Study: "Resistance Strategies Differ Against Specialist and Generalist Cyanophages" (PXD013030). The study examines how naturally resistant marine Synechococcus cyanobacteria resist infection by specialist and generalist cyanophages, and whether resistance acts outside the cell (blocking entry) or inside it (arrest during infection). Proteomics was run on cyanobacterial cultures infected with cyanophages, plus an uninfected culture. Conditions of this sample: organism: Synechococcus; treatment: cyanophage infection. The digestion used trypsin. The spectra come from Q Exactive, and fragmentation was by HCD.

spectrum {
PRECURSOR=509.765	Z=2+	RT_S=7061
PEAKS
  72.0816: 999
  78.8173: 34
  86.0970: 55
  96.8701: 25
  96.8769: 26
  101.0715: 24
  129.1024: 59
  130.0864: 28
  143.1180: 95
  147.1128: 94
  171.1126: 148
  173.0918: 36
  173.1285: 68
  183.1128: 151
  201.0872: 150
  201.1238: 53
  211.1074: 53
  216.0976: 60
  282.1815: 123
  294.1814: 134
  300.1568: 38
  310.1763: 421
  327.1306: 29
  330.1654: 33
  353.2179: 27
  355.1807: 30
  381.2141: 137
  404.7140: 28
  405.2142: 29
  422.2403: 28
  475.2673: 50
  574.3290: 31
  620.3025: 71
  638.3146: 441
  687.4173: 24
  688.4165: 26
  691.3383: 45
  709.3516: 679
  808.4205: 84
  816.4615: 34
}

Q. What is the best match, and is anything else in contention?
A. [Gln->pyro-Glu]-QVVAESQFK
Estimated confidence: 99%
Not ruled out: none

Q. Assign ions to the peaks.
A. V immonium at 72.0816, y6 at 709.3516, y5 at 638.3146, b3 at 310.1763, a2 at 183.1128, internal AE at 201.0872, internal VA at 171.1126, b4 at 381.2141, y2 at 294.1814, a3 at 282.1815, internal VA-CO at 143.1180, y1 at 147.1128, y7 at 808.4205, y5-H2O at 620.3025, internal SQ at 216.0976, y1-H2O at 129.1024, b2 at 211.1074, y6-H2O at 691.3383, internal VAE at 300.1568, internal AE-CO at 173.0918, y6^2 at 355.1807, y3-NH3 at 405.2142, y3 at 422.2403, y1-NH3 at 130.0864, y7^2 at 404.7140, a4 at 353.2179, Q immonium at 101.0715
Likely also present: SLEIVGVGSR (2+, m/z 508.79): b2 at 201.1238, b3 at 330.1654, y6 at 574.3290, y7 at 687.4173, y8 at 816.4615